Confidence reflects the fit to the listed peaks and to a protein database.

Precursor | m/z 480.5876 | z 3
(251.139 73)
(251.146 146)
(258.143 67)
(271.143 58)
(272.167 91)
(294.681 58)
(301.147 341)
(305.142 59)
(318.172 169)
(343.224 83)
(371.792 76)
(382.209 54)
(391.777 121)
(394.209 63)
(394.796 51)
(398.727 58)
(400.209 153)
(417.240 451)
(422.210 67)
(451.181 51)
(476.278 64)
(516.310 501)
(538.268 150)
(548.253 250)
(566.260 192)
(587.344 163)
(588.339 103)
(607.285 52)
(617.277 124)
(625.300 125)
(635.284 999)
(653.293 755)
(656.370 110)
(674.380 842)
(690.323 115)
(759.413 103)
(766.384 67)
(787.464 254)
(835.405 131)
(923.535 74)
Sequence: HLGNGSSISAVVNGK
Probability correct: 99%
Modified residues: none; Precursor error: -8.2 ppm; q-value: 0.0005; Measured neutral mass: 1438.741 Da; Residues the ladder does not order: H1-L2, G3-N4, G5-S6, N13-K15
Peak assignments: 251.15 = b2, 258.14 = int SAV, 301.15 = y3-NH3, 318.17 = y3, 400.21 = y4-NH3, 417.24 = y4, 422.21 = b4, 516.31 = y5, 538.27 = a6, 548.25 = b6-H2O, 566.26 = b6, 587.34 = y6, 625.30 = a7, 635.28 = b7-H2O, 653.29 = b7, 656.37 = y7-H2O, 674.38 = y7, 766.38 = b8, 787.46 = y8, 835.41 = b9-H2O

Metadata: The protease here was trypsin.